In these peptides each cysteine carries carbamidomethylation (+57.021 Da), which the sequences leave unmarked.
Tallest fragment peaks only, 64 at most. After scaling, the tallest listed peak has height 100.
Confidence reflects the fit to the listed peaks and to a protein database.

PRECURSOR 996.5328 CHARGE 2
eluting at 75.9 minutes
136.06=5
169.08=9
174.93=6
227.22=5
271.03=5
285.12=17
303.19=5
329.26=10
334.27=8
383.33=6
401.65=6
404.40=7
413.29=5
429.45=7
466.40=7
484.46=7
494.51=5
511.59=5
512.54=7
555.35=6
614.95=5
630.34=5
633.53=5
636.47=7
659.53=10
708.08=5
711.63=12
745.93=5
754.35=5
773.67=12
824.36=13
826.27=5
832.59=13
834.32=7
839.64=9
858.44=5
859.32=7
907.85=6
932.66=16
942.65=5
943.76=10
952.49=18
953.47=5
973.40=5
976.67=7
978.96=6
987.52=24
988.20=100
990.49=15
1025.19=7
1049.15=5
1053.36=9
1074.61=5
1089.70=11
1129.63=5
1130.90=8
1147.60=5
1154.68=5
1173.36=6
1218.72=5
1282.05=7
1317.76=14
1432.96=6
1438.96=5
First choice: EFGLIDDILHKRPEPAAA
Confidence: near certain, 99%
Lower-ranked matches: none in contention
PTMs: none
Calculated mass: 1991.0476 Da
Mass error: +1.7 ppm
Backbone bonds with an ion: 10 of 17
Protein match: ATP-dependent Clp protease proteolytic subunit (clpP, A9W5F5)
Species: Methylorubrum extorquens
Interpreted peaks:
- 329.26: y4
- 334.27: b3
- 429.45: b4-H2O
- 555.35: y6
- 659.53: y12^2
- 711.63: y7
- 773.67: y14^2
- 832.59: b14^2
- 839.64: y8
- 976.67: y9
- 987.52: precursor-H2O^2
- 1089.70: y10
- 1317.76: y12
- 1432.96: y13

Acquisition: Sampled organism(s): Methylorubrum extorquens PA1. Recorded for this sample: strain: PA1; material: bacterial cells. The sample was digested using trypsin. Setup: Orbitrap Fusion, HCD. Fragment tolerance: 0.5 m/z.